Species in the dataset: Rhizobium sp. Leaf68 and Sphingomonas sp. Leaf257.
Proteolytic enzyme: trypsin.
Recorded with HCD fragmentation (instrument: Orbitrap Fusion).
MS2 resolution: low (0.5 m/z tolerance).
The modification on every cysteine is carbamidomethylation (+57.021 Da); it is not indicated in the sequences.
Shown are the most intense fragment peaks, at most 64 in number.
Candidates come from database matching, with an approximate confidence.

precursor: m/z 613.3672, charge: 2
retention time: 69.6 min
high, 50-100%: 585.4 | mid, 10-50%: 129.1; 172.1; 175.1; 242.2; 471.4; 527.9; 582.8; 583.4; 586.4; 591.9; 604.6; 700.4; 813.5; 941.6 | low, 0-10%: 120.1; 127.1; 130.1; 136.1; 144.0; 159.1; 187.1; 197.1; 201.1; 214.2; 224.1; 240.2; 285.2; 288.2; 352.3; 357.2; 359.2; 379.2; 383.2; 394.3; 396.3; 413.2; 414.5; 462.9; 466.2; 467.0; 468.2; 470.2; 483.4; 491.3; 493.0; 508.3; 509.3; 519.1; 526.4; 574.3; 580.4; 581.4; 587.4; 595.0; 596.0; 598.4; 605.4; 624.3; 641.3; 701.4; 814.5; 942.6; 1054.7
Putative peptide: [Carbamyl]-QLKLDPTVLR, probability 0.90
Elemental formula: C54H96N16O16; Backbone bonds with an ion: 7 of 9; Precursor neutral mass: 1224.720 Da; Residues whose order the peaks leave open: P6-V8
Annotated peaks: y1 (175.1) | y2 (288.2) | y5 (585.4) | y6 (700.4) | y7 (813.5) | y8 (941.6) | y9 (1054.7) | y9^2+ (527.9) | b1 (172.1) | b2 (285.2) | b3 (413.2) | b4 (526.4) | b5 (641.3) | b3-17 (396.3) | b4-18 (508.3) | b5-17 (624.3) | a1 (144.0) | y4-17 or y8^2+ (471.4) | p-18^2+ (604.6) | y5 iso1 (586.4) | y6 iso1 (701.4) | y7 iso1 (814.5) | y8 iso1 (942.6)